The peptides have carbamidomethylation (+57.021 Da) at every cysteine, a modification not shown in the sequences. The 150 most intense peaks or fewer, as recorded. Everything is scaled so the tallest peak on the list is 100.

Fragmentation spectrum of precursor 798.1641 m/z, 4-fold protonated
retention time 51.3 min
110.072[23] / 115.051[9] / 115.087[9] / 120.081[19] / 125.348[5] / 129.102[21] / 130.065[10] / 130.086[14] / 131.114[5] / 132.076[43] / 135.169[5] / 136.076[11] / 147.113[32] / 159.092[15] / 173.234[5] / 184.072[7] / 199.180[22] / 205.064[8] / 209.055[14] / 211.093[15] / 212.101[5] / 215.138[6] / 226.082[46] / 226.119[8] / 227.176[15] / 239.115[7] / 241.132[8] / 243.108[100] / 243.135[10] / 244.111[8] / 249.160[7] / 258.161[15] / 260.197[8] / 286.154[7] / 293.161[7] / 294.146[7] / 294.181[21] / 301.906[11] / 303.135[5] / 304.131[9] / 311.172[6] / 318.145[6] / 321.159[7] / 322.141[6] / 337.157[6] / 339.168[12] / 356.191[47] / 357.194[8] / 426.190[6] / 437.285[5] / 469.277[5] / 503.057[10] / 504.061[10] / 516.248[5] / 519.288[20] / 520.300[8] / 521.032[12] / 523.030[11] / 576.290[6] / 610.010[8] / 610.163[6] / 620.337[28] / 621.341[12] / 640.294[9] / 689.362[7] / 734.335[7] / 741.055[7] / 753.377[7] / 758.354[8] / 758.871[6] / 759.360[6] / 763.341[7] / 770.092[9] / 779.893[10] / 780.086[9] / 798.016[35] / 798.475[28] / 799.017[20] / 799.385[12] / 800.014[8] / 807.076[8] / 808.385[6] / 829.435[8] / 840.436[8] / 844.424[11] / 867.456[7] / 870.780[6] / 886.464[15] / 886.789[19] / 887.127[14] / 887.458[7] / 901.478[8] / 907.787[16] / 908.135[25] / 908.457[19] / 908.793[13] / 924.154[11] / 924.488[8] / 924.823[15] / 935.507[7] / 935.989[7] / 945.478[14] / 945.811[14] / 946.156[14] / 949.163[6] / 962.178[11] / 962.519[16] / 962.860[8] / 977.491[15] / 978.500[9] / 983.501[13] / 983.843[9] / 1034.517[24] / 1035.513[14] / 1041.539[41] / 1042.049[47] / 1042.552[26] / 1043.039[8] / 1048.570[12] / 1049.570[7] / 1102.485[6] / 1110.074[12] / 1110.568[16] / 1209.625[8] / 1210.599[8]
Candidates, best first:
- NQLLGM[Oxidation]VAQHPDVLVGVRPN[Deamidated]GLEDTPQFK: 0.90
Modifications: oxidation on M6 and deamidation on N20; Formula: C140H225N39O44S; Error: -0.5 ppm; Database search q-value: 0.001; Observed mass: 3188.627 Da
Fragment annotation: b_2 243.11, y_19^2+ isotope 1042.05, b_3 356.19, b_2-17 226.08, y_19^2+ 1041.54, y_1 147.11, y_5 620.34, y_19^2+ 2nd isotope 1042.55, y_9 1034.52, imm H 110.07, int. LL-28 199.18, y_1-18 129.10, y_2 294.18, y_4 519.29, imm F 120.08, y_25^3+ 907.79, y_20^2+ isotope 1110.57, int. LL 227.18, y_8 977.49, y_9 isotope 1035.51, y_26^3+ 945.48, y_1-17 130.09, y_26^3+ isotope 945.81, y_5 isotope 621.34, b_3-17 339.17, y_20^2+ 1110.07, int. LE 243.14, y_14^2+ 779.89, y_8 isotope 978.50, int. GM[Oxidation]V 304.13, int. PQ 226.12, y_15^2+ 829.44, b_2 isotope 244.11, y_22^2+ 1209.63, int. GM[Oxidation] 205.06, b_3 isotope 357.19, y_17^2+ 935.51, int. LGM[Oxidation] 318.15, int. LE-28 215.14, b_4 469.28

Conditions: Enzyme: trypsin. The instrument in this experiment was Q Exactive; ions were fragmented by HCD.